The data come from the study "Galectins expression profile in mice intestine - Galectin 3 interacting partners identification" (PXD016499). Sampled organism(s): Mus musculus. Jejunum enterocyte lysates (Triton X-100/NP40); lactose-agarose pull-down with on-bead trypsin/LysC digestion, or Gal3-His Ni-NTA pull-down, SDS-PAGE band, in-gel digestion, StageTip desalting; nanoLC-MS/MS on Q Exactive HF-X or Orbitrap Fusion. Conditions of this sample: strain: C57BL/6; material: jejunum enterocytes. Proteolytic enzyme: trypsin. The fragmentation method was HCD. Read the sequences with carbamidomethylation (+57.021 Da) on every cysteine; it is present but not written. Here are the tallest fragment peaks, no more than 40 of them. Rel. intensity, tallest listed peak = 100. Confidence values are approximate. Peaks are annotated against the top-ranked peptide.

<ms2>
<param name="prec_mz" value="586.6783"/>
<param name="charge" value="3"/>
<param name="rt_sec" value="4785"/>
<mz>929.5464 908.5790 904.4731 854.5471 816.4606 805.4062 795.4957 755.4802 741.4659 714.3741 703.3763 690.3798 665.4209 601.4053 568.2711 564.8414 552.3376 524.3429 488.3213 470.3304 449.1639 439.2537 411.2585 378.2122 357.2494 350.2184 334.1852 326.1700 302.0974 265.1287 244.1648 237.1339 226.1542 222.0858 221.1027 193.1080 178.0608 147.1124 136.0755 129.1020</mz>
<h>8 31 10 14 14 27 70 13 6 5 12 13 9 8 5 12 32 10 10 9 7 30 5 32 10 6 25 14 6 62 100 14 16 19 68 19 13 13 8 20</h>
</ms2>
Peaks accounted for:
129.1020 y1-H2O
147.1124 y1
226.1542 y2-H2O
244.1648 y2
302.0974 int(DGE)
357.2494 y3
449.1639 int(DGEF)
488.3213 b4
601.4053 b5
690.3798 y6
755.4802 b7
805.4062 y7
854.5471 b8
904.4731 y8
Best candidate: VFKIIPGVVDGEFLPK (99%)
Monoisotopic mass: 1757.0127 Da | Explained intensity: 33% | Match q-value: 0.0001 | Neutral mass: 1757.013 Da | Stretches of unproven order: V1-I4, P6-G7, G11-F13